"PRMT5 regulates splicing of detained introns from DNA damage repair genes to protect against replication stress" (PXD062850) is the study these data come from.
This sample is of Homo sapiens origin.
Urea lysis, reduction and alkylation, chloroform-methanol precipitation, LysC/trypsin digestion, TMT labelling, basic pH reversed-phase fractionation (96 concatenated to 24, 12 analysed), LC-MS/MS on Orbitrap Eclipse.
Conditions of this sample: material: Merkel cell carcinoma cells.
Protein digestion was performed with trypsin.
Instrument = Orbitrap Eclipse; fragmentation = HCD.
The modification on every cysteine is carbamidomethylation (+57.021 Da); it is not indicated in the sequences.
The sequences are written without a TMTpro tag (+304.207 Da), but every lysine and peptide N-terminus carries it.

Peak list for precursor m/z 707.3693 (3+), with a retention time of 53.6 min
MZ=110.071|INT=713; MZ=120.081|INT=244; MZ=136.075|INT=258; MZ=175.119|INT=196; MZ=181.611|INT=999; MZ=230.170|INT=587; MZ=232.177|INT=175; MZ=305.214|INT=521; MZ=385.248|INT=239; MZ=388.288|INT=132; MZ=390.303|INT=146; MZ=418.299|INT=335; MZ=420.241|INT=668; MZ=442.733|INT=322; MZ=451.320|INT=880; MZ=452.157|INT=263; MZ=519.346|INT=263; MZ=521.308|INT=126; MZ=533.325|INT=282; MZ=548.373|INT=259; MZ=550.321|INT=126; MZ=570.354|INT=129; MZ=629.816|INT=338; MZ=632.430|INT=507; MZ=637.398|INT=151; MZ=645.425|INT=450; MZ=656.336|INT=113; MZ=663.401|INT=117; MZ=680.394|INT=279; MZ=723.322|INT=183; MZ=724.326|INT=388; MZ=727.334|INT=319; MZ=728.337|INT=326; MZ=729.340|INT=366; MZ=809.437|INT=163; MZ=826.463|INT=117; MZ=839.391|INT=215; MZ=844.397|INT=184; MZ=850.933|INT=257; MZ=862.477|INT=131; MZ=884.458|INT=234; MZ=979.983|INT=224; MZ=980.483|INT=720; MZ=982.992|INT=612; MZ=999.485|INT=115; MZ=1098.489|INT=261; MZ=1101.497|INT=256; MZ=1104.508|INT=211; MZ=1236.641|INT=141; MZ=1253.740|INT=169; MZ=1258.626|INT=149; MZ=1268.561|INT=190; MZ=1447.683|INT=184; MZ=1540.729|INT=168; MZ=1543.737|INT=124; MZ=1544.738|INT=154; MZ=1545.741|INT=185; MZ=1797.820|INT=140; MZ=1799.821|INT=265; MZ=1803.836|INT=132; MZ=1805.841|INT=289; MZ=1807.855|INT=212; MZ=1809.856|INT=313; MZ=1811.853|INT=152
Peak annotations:
y1 +K	451.320
y2 +P	548.373
y3 +P	645.425
y5 +GC	862.477
y6 +D(na)	999.485
y9^2+ +QAL	656.336
y12^2+ +LFE	850.933
b1 +D	420.241
b2 +L	533.325
b3 +F	680.394
b4 +E	809.437
b8	1258.626
immonium F	120.081
whole tag	305.214
Suggested sequence: DLFEQALDGCPPK and a sodium ion in place of a proton (+21.982 Da), position not fixed by the fragments
Estimated confidence: 0.90
Protein: Pre-mRNA-splicing factor SYF1 (XAB2, Q9HCS7) | Organism: Homo sapiens | Measured neutral mass: 2119.086 Da